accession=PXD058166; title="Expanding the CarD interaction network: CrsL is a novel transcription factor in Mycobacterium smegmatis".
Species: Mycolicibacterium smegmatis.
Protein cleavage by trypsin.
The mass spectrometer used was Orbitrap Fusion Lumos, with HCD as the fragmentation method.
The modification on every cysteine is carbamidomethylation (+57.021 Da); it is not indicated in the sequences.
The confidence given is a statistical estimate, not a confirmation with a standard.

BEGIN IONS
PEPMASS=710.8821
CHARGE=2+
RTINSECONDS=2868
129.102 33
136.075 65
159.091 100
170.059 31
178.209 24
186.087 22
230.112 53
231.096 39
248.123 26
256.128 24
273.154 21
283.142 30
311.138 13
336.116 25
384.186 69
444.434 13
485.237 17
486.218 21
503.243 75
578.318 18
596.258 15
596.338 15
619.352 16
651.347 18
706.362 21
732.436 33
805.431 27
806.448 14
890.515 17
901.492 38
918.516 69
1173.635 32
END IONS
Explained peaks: y2 +QT (248.123), y5 +PSA (503.243), b6 (706.362), b7 +V (805.431), b8 +L (918.516), b11 +PSA (1173.635), b12++ +Q (651.347), y2-H2O (230.112), y2-NH3 (231.096), y5-H2O (485.237), y5-NH3 (486.218), b11-H2O++ (578.318), a8 (890.515), internal PSA (256.128), internal PSAQ (384.186), internal PATLHV (619.352), imm(W) (159.091)
Putative peptide: WPATLHVLPSAQT, high
Cleavages seen: 5 of 12
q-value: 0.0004
From protein: EcsC protein family protein (MSMEG_5048, A0R2B0)
Location: 241-253
Protein's organism: Mycolicibacterium smegmatis
Neutral mass: 1419.750 Da
Order not shown by the fragments: W1-H6, P9-A11